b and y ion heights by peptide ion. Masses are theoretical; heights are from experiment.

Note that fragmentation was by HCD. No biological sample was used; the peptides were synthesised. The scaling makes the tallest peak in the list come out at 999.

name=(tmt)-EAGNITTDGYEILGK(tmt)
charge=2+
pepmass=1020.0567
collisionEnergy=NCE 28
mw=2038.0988
(359.213,340) [b1]
(376.276,190) [y1]
(430.250,210) [b2]
(433.297,559) [y2]
(487.271,100) [b3]
(546.381,380) [y3]
(601.314,270) [b4]
(659.465,210) [y4]
(714.398,400) [b5]
(788.508,120) [y5]
(815.446,180) [b6]
(840.954,20) [y14^2]
(916.494,90) [b7]
(951.571,50) [y6]
(1008.593,999) [y7]
(1031.521,949) [b8]
(1088.542,60) [b9]
(1123.620,130) [y8]
(1224.667,130) [y9]
(1251.605,80) [b10]
(1325.715,220) [y10]
(1380.648,120) [b11]
(1438.799,50) [y11]
(1493.732,90) [b12]
(1552.842,10) [y12]
(1606.816,90) [b13]
(1609.864,60) [y13]
(1663.838,30) [b14]
(1680.901,60) [y14]

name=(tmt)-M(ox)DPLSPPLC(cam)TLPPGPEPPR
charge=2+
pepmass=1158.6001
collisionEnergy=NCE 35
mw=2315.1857
(175.119,100) [y1]
(272.172,20) [y2]
(369.224,589) [y3]
(377.206,80) [b1]
(492.233,380) [b2]
(589.285,20) [b3]
(595.320,60) [y5]
(652.341,30) [y6]
(702.369,80) [b4]
(749.394,90) [y7]
(764.403,270) [y14^2]
(789.401,180) [b5]
(846.447,679) [y8]
(959.531,130) [y9]
(1060.579,90) [y10]
(1096.591,20) [b8]
(1220.609,100) [y11]
(1333.693,50) [y12]
(1357.669,20) [b10]
(1430.746,230) [y13]
(1470.753,30) [b11]
(1527.799,999) [y14]
(1614.831,210) [y15]
(1727.915,40) [y16]
(1824.968,649) [y17]
(1939.995,60) [y18]

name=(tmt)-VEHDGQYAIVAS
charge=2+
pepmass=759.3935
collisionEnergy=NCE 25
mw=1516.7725
(276.155,10) [y3]
(448.227,60) [b6^2]
(529.759,210) [b7^2]
(565.277,999) [b8^2]
(621.819,599) [b9^2]
(671.354,220) [b10^2]
(706.872,60) [b11^2]
(1129.548,10) [b8]
(1242.632,10) [b9]

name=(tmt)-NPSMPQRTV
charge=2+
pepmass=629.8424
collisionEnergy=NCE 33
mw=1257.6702
(219.134,80) [y2]
(344.213,999) [b1]
(366.197,30) [y6^2]
(375.235,30) [y3]
(441.266,30) [b2]
(458.239,20) [y8^2]
(520.779,470) [b7^2]
(528.298,120) [b3]
(571.303,140) [b8^2]
(600.346,190) [y5]
(659.338,589) [b4]
(731.387,60) [y6]
(818.419,40) [y7]
(884.450,90) [b6]
(915.472,649) [y8]

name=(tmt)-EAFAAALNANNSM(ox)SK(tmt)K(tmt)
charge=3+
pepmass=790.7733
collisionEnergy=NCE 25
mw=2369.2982
(359.213,999) [b1]
(367.270,277) [y2^2]
(376.276,784) [y1]
(410.786,215) [y3^2]
(430.250,876) [b2]
(484.304,230) [y4^2]
(527.820,415) [y5^2]
(577.318,876) [b3]
(584.842,461) [y6^2]
(641.863,384) [y7^2]
(648.355,830) [b4]
(677.382,569) [y8^2]
(719.393,922) [b5]
(734.403,446) [y9^2]
(820.566,307) [y3]
(826.464,768) [y11^2]
(861.982,645) [y12^2]
(897.501,707) [y13^2]
(903.514,676) [b7]
(971.035,645) [y14^2]
(998.022,461) [b15^2]
(1006.554,799) [y15^2]
(1017.557,292) [b8]
(1054.633,215) [y5]
(1088.594,323) [b9]
(1168.676,215) [y6]
(1202.637,215) [b10]
(1282.719,215) [y7]
(1316.680,200) [b11]

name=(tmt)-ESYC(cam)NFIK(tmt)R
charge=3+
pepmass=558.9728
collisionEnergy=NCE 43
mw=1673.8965
(175.119,999) [y1]
(323.234,50) [y3^2]
(359.213,480) [b1]
(396.768,70) [y4^2]
(446.245,749) [b2]
(453.790,50) [y5^2]
(532.377,100) [y2]
(533.805,60) [y6^2]
(609.308,769) [b3]
(615.337,150) [y7^2]
(645.461,40) [y3]
(658.853,360) [y8^2]
(750.900,240) [b8^2]
(769.339,290) [b4]
(792.529,40) [y4]
(883.382,480) [b5]
(1030.450,150) [b6]
(1066.603,60) [y6]
(1143.534,90) [b7]

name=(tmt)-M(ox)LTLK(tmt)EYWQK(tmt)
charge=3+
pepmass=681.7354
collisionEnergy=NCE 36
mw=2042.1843
(376.276,932) [y1]
(377.206,293) [b1]
(490.290,80) [b2]
(504.334,706) [y2]
(531.343,120) [b5^2]
(591.337,80) [b3]
(595.865,266) [b6^2]
(670.392,293) [y6^2]
(677.396,266) [b7^2]
(690.414,666) [y3]
(704.421,53) [b4]
(726.934,999) [y7^2]
(770.436,80) [b8^2]
(777.458,533) [y8^2]
(834.000,719) [y9^2]
(853.477,546) [y4]
(982.520,333) [y5]
(1339.777,40) [y6]
(1452.861,27) [y7]
(1666.993,186) [y9]

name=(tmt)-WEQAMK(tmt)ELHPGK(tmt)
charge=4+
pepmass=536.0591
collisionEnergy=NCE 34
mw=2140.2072
(265.679,999) [y3^2]
(334.208,62) [y4^2]
(376.276,104) [y1]
(390.750,42) [y5^2]
(416.250,21) [b1]
(433.297,333) [y2]
(530.350,916) [y3]
(537.962,187) [b9^3]
(545.292,42) [b2]
(616.847,104) [b6^2]
(673.351,42) [b3]
(681.368,520) [b7^2]
(737.910,479) [b8^2]
(744.388,42) [b4]
(806.440,250) [b9^2]

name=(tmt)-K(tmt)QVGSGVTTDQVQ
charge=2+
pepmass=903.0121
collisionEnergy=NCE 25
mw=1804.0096
(246.145,10) [y2]
(374.203,20) [y3]
(557.853,50) [b7^2]
(587.428,30) [b1]
(608.377,50) [b8^2]
(658.901,50) [b9^2]
(691.326,20) [y6]
(715.487,20) [b2]
(716.414,549) [b10^2]
(780.443,729) [b11^2]
(814.555,40) [b3]
(829.978,999) [b12^2]
(958.609,20) [b5]
(1114.698,60) [b7]
(1215.746,30) [b8]
(1316.794,10) [b9]
(1431.821,30) [b10]
(1559.879,10) [b11]

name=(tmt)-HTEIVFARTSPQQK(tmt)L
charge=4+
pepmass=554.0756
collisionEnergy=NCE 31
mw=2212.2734
(132.102,40) [y1]
(184.118,20) [b1^2]
(234.642,40) [b2^2]
(299.163,420) [b3^2]
(355.705,400) [b4^2]
(367.229,120) [b1]
(405.240,140) [b5^2]
(457.924,60) [b10^3]
(468.277,40) [b2]
(489.360,240) [y2]
(597.319,519) [b3]
(617.418,180) [y3]
(629.377,280) [y9^2]
(642.867,20) [b9^2]
(686.383,180) [b10^2]
(694.734,80) [b14^3]
(702.912,999) [y10^2]
(710.403,300) [b4]
(752.446,599) [y11^2]
(798.938,120) [b12^2]
(808.988,180) [y12^2]
(809.472,280) [b5]
(873.509,20) [y13^2]